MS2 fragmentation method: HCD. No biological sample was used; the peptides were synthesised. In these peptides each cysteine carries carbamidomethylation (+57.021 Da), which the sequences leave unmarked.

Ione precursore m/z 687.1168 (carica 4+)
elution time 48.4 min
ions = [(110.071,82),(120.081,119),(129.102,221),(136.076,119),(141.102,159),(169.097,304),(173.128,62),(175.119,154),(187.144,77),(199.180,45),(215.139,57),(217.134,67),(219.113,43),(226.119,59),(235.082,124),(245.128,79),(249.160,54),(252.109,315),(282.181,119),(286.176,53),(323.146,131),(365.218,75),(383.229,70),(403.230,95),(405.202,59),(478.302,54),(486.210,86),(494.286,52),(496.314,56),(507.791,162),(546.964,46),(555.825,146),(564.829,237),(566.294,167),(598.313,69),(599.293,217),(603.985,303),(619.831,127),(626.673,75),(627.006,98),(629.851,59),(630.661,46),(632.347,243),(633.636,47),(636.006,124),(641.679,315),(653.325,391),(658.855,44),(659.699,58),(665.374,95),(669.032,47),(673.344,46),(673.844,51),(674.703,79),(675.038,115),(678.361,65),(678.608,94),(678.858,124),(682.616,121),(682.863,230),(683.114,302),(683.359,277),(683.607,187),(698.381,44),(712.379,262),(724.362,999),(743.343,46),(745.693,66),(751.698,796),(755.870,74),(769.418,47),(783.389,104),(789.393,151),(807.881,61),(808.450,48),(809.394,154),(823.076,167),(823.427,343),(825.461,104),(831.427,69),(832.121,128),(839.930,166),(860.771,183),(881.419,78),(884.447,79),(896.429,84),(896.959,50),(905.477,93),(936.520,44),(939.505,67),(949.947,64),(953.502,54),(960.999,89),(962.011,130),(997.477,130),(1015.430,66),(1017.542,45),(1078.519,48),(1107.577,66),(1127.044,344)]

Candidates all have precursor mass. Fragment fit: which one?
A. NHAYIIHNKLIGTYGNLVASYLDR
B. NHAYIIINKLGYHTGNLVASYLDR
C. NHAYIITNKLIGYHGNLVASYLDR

Choice B, NHAYIIINKLGYHTGNLVASYLDR. Matched b and y ions stand at 23 for A, 29 for B and 24 for C.

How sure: firm
What each peak is: {"Imm-H": 110.071, "Imm-Y": 136.076, "y1": 175.119, "b2-NH3": 235.082, "b2": 252.109, "b3": 323.146, "y3": 403.230, "b4": 486.210, "b14 3+": 546.964, "y4": 566.294, "b5": 599.293, "b16 3+": 603.985, "b17 3+": 641.679, "y5": 653.325, "y12 2+": 673.344, "y12 2+ isotope": 673.844, "b18 3+": 674.703, "b18 3+ isotope": 675.038, "prec-H2O 4+": 682.616, "prec-NH3 4+": 682.863, "prec-NH3 4+ isotope": 683.114, "prec-NH3 4+ 2nd isotope": 683.359, "prec-NH3 4+ 3rd isotope": 683.607, "b19 3+": 698.381, "b6": 712.379, "y6": 724.362, "b13 2+": 769.418, "y14 2+": 783.389, "y7": 823.427, "b7": 825.461, "y22 3+": 832.121, "y15 2+": 839.930, "b16-NH3 2+": 896.959, "b16 2+": 905.477, "y8": 936.520, "b8": 939.505, "b17-NH3 2+": 953.502, "y17 2+": 960.999, "b17 2+": 962.011, "y18 2+": 1017.542, "y10": 1107.577}
Likely co-fragmented peptide: PAITLPGSLHFTCDLKTSPYCLTR/4 at m/z 687.85, with b2 169.097, b3 282.181, b4 383.229, b5 496.314, y6 809.394, y7 896.429, y8 997.477